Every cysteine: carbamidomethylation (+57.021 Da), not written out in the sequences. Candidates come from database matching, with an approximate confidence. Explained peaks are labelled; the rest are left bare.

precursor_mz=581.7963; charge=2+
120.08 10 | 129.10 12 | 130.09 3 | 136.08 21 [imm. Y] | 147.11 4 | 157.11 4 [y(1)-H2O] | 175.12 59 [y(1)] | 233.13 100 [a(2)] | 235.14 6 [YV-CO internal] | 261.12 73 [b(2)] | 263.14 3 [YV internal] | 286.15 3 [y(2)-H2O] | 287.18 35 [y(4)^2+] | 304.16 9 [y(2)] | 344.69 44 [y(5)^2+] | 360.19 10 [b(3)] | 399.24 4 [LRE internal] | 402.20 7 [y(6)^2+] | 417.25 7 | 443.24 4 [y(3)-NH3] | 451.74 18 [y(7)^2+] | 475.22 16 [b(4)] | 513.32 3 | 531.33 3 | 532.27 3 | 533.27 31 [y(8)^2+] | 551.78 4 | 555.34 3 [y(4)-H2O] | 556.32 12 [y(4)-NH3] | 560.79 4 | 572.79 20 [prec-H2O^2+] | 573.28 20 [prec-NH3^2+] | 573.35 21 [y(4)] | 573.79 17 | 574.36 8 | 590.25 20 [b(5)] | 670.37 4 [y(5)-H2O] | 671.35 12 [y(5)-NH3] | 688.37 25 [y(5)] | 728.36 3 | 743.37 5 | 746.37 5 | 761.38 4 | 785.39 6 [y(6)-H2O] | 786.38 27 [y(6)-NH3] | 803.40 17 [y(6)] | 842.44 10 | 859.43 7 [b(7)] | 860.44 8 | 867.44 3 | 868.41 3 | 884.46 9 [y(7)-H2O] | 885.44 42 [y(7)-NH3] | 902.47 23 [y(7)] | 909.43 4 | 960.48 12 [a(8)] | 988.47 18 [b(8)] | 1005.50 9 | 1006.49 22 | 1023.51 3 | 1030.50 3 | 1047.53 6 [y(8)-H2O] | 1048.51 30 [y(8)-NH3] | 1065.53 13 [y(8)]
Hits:
* PYVDDLRER, probability 99%
Modifications: none
Elemental formula: C50H79N15O17
Calculated monoisotopic mass: 1161.5778 Da
Error: +0.2 ppm
Explained intensity: 83%
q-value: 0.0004
Protein match: Apolipoprotein A-IV (A0A8C4DD04)
Protein positions: 255-263
Taxon: Dicentrarchus labrax
Cleavage: one end was not made by the enzyme
Order not fixed by the main ion series: L6-R7

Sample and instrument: Material from Dicentrarchus labrax was analysed. Recorded for this sample: material: blood serum. The digest was prepared with trypsin. The instrument used was Orbitrap Exploris 480.